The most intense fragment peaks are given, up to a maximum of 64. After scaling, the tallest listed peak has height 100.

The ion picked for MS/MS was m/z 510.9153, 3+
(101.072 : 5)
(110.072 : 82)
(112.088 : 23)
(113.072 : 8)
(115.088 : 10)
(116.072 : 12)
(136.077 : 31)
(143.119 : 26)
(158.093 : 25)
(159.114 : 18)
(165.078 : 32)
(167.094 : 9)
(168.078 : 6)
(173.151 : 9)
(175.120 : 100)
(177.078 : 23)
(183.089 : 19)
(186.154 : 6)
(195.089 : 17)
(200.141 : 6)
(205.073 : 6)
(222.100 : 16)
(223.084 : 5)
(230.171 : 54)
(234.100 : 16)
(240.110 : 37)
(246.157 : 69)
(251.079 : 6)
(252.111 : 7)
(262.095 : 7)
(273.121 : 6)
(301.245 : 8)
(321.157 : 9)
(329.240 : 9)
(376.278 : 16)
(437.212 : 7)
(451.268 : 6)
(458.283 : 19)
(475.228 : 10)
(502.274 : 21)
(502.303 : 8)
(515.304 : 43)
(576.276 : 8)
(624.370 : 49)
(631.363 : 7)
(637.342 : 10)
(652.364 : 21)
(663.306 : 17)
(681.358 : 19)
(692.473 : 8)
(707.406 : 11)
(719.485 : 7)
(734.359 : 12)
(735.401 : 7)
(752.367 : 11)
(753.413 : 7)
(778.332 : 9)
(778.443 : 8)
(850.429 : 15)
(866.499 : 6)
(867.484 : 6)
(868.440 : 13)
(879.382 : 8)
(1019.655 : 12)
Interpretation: [+229.1629]-VEGHTDSTGGDAR (very strong, 99%)
Explained intensity: 55%; Order taken from the database: G9-D11
Assigned peaks: {"175.120": "y(1)", "110.072": "Imm-H", "246.157": "y(2)", "230.171": "whole tag", "624.370": "a(4)", "515.304": "b(3)", "158.093": "y(1)-NH3", "112.088": "Imm-R-NH3", "652.364": "b(4)", "458.283": "b(2)", "195.089": "internal GH", "663.306": "y(7)", "850.429": "b(6)-H2O", "868.440": "b(6)", "475.228": "y(5)", "329.240": "b(1)", "167.094": "internal GH-CO", "778.332": "y(8)", "301.245": "a(1)", "879.382": "y(9)", "576.276": "y(6)", "735.401": "b(5)-H2O", "753.413": "b(5)"}

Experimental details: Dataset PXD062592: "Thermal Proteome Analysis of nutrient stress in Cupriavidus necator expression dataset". The sample analysed here came from Cupriavidus necator H16. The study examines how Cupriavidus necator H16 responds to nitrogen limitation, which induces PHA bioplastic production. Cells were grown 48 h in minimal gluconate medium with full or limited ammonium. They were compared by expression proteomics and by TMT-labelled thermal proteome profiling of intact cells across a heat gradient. Cells lysed in urea or heated over a 30–100 °C gradient then lysed; tryptic digestion, TMT-10plex labelling for thermal profiling; nano-LC C18, 300 min gradient; Q Exactive positive mode, top-12 DDA HCD; MaxQuant search. Sample conditions: strain: H16; material: cells. Proteins were subjected to digestion with trypsin. Acquisition instrument: Q Exactive. The peak lists were processed by MaxQuant, which moves fragments of known charge to their 1+ m/z.